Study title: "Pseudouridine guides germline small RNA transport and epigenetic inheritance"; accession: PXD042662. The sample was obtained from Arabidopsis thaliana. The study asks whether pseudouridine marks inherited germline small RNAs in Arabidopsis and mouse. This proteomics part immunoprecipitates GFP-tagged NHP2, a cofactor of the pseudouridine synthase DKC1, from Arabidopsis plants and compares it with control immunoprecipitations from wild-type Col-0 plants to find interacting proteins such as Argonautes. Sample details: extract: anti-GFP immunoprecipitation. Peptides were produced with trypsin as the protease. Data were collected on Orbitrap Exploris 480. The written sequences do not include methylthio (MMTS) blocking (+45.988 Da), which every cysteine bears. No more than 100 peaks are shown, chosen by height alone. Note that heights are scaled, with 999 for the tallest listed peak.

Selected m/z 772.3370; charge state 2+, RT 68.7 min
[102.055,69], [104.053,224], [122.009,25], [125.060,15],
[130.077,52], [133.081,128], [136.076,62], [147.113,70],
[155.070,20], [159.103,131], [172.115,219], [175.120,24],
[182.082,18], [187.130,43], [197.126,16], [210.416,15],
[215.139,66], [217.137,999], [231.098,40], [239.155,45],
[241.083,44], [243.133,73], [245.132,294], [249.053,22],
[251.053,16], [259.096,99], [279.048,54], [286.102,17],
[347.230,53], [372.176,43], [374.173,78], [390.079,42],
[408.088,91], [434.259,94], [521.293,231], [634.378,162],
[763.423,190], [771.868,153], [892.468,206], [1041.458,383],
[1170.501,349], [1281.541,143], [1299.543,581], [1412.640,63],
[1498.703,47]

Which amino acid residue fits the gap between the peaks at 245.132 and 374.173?
Measured gap 129.041 versus residue mass 129.043: a match to glutamate (E).

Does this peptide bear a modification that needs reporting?
No, none.

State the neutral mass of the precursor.
Neutral mass = 2 × (m/z − 1.00728) = 1542.659 Da.

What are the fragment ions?
m/z 102.06: imm. E
m/z 104.05: imm. M
m/z 147.11: y1
m/z 215.14: internal LE-28
m/z 217.14: a2
m/z 243.13: internal LE
m/z 245.13: b2
m/z 251.05: internal EC-28
m/z 279.05: internal EC
m/z 347.23: y3
m/z 372.18: internal LEE
m/z 374.17: b3
m/z 390.08: internal EEC-18
m/z 408.09: internal EEC
m/z 434.26: y4
m/z 521.29: y5
m/z 634.38: y6
m/z 763.42: y7
m/z 892.47: y8
m/z 1041.46: y9
m/z 1170.50: y10
m/z 1281.54: y11-18
m/z 1299.54: y11
m/z 1412.64: y12

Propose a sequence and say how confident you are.
1. MLEECEELSSSLK (99%)

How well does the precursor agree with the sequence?
Taking 772.3381 as the calculated m/z, the error equals -1.4 ppm.

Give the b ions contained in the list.
b2 and b3.

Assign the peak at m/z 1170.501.
You are looking at y10 at m/z 1170.501, which corresponds to the last 10 residues (ECEELSSSLK), charge 1+.